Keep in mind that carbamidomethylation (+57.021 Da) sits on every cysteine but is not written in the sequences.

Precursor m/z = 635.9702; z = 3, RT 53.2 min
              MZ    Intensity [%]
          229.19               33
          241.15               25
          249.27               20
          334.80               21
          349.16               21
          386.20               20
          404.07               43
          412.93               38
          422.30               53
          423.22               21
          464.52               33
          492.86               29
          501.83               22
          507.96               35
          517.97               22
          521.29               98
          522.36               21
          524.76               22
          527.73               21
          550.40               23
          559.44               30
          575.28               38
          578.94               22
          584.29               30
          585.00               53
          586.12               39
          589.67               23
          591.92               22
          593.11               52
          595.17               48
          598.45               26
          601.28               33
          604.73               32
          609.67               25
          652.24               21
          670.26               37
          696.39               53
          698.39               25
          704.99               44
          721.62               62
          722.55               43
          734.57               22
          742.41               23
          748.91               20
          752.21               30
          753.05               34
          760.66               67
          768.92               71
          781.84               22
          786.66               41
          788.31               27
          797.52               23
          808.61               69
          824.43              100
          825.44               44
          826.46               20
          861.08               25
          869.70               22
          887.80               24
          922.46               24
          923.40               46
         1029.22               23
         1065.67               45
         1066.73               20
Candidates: {"DGIHCLQCNSSLVFGAK": "very strong, 99%"}
Chemical formula: C80H128N24O26S2; Intensity explained: 31%; Bond coverage: 9 of 16; From protein: Zona pellucida-binding protein 1 (ZPBP, Q29108); Position in protein: 331-347
Peak annotations: 422.30 [y4], 521.29 [y5], 721.62 [y7], 808.61 [y8], 922.46 [y9], 742.41 [y13++], 578.94 [y15+++], 696.39 [b6], 824.43 [b7], 412.93 [b7++], 492.86 [b8++], 593.11 [b10++], 522.36 [y5 isotope], 825.44 [b7 isotope]

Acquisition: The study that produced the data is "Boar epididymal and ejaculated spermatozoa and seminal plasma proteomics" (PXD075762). The sample was obtained from Sus scrofa domesticus. Sample details: strain: Pietrain; material: epididymal spermatozoa; health: mature fertile; fraction: gel band 18; extract: SDS extraction, SDS-PAGE in-gel tryptic digest. Protease: trypsin. Acquired on LTQ Orbitrap Velos with CID. Fragment tolerance: 0.5 m/z.